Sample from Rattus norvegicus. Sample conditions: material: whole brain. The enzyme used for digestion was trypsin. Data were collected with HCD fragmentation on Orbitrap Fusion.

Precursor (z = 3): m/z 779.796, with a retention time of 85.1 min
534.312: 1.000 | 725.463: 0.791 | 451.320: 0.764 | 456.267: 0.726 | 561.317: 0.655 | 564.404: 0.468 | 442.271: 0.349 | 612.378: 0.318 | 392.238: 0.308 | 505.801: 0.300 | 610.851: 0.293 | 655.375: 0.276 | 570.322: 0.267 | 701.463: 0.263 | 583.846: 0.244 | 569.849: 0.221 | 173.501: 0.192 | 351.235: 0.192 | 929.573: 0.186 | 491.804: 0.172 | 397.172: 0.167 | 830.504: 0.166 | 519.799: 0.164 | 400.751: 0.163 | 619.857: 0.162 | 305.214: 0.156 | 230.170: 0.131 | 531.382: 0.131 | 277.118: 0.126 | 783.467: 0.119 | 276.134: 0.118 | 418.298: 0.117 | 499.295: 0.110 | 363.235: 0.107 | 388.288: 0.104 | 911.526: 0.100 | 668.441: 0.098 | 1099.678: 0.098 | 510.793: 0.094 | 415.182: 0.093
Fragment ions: 451.320 (y(1)), 564.404 (y(2)), 701.463 (y(3)), 351.235 (y(3)^2+), 830.504 (y(4)), 929.573 (y(5)), 1099.678 (y(7)), 442.271 (b(1)), 499.295 (b(2)), 612.378 (b(3)), 725.463 (b(4)), 363.235 (b(4)^2+), 519.799 (b(7)^2+), 570.322 (b(8)^2+), 619.857 (b(9)^2+), 655.375 (b(10)^2+), 510.793 (b(7)-H2O^2+), 561.317 (b(8)-H2O^2+), 610.851 (b(9)-H2O^2+), 415.182 (int PSET), 305.214 (whole tag)
Leading candidate: (+304.21)-HGLLPSETVAVVEHIK(+304.21)
ID confidence: 99%
Formula: C94[13C]14H179N23[15N]4O29 | Cleavages seen: 13 of 15 | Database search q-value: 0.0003 | Taxon: Rattus norvegicus | Stretches of unproven order: P5-E7